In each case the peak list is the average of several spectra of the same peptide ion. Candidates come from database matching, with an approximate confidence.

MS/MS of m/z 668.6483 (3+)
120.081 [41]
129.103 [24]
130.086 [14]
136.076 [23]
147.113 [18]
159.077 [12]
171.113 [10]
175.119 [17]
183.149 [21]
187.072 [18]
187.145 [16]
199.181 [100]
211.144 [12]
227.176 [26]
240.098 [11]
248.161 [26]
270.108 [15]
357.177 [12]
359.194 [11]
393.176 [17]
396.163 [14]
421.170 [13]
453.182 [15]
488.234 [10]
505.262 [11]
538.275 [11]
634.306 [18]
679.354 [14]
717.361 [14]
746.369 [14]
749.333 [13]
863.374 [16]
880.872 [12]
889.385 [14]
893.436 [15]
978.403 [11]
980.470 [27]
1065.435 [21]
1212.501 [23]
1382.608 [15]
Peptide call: LLNSGHGIFSDNDEQETK
Assignment confidence: confident
Modifications: none; Chemical formula: C84H130N24O33; Theoretical neutral mass: 2002.9232 Da; Matched intensity: 62%; Bond coverage: 12 of 17; Stretches of unproven order: N3-H6, Q15-E16
Peak annotations: {"120.081": "Imm-F", "129.103": "y1-H2O", "130.086": "y1-NH3", "147.113": "y1", "171.113": "internal GI", "199.181": "a2", "227.176": "b2", "248.161": "y2", "359.194": "y3-H2O", "396.163": "internal NSGH", "488.234": "y4-NH3", "505.262": "y4", "634.306": "y5", "679.354": "b7", "749.333": "y6", "863.374": "y7", "880.872": "y16-NH3^2+", "889.385": "y16^2+", "978.403": "y8", "1065.435": "y9", "1212.501": "y10", "1382.608": "y12"}

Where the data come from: Sample: Escherichia coli. Fragmentation | HCD.